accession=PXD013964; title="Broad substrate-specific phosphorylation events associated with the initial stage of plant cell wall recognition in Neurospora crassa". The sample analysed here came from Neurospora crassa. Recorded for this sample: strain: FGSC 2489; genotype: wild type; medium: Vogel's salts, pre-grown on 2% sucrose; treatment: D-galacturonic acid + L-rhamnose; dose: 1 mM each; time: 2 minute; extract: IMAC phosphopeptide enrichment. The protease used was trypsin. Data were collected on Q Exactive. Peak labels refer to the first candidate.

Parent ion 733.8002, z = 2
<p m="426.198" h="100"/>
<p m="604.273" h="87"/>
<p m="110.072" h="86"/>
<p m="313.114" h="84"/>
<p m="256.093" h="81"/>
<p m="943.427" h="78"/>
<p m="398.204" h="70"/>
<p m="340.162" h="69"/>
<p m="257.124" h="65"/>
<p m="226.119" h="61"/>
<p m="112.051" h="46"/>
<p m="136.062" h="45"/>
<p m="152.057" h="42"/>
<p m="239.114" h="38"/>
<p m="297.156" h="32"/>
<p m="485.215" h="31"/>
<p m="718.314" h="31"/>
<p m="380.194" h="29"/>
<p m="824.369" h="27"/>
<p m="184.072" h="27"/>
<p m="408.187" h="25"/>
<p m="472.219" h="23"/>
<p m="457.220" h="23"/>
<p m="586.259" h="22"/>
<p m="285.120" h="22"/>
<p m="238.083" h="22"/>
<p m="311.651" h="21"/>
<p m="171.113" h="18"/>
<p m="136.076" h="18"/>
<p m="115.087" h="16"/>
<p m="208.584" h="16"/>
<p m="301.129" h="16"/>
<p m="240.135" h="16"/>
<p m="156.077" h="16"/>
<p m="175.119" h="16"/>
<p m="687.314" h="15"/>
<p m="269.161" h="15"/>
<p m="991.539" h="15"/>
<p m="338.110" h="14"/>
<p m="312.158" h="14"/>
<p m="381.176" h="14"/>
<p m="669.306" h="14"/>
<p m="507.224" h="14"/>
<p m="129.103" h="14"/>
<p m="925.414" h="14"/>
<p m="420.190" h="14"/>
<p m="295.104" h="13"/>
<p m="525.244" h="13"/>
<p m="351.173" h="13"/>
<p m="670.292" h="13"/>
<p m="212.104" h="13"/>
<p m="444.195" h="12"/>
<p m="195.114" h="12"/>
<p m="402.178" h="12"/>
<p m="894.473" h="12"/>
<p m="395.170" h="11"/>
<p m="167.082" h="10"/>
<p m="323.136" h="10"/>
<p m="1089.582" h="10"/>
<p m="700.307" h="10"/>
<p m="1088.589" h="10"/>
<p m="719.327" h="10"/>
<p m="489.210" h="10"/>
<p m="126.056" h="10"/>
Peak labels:
257.124	y2
420.190	y3
507.224	y4
604.273	y5
718.314	y6
943.427	y8
472.219	y8++
171.113	b2
338.110	b3
239.114	y2-H2O
402.178	y3-H2O
489.210	y4-H2O
586.259	y5-H2O
700.307	y6-H2O
925.414	y8-H2O
240.135	b3-H3PO4
297.156	b4-H3PO4
426.198	b5-H3PO4
340.162	internal PQN
485.215	internal PSYH
687.314	internal PQNPSY
110.072	imm. H
136.076	imm. Y
Possible identities:
1) LGS[Phospho]GEPQNPSYHT (confident)
Monoisotopic mass: 1465.5875 Da
Bonds covered: 8 of 12
Protein match: Zinc finger protein 58 (NCU03975, Q7RU10)